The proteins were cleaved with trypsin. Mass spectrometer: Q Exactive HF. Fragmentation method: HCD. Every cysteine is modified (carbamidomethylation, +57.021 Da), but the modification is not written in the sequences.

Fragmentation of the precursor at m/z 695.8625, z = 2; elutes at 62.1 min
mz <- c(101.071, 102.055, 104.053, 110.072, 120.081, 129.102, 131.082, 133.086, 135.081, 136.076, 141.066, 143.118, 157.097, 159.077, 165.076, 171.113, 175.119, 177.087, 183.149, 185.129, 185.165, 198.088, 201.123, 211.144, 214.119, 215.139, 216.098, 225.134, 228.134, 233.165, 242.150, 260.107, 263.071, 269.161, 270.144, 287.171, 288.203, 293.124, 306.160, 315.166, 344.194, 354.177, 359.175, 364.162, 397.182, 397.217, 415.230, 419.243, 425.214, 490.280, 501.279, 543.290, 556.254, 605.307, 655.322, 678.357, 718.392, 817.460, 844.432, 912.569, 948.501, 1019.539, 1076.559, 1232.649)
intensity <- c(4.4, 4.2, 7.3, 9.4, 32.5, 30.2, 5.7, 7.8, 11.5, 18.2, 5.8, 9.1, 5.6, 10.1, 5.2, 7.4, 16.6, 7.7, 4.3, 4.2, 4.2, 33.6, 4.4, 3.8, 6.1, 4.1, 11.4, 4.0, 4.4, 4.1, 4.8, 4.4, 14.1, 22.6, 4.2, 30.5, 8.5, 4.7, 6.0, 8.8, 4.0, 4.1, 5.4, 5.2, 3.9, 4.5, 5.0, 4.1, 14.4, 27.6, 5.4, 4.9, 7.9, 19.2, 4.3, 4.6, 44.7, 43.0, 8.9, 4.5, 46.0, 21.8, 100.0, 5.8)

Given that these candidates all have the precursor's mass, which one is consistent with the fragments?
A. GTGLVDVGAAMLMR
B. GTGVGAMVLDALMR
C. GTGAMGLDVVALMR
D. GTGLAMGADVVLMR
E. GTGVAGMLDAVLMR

B, which is GTGVGAMVLDALMR.

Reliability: confident, 99%
Annotated peaks:
175.119,y1
306.160,y2
419.243,y3
490.280,y4
605.307,y5
718.392,y6
817.460,y7
948.501,y8
1019.539,y9
1076.559,y10
1232.649,y12
159.077,b2
216.098,b3
315.166,b4
141.066,b2-H2O
198.088,b3-H2O
354.177,b5-H2O
425.214,b6-H2O
556.254,b7-H2O
655.322,b8-H2O
131.082,a2
287.171,a4
129.102,int GV-CO
157.097,int GV
185.129,int AL
214.119,int GVG
228.134,int VGA
260.107,int GAM
359.175,int VGAM
104.053,imm. M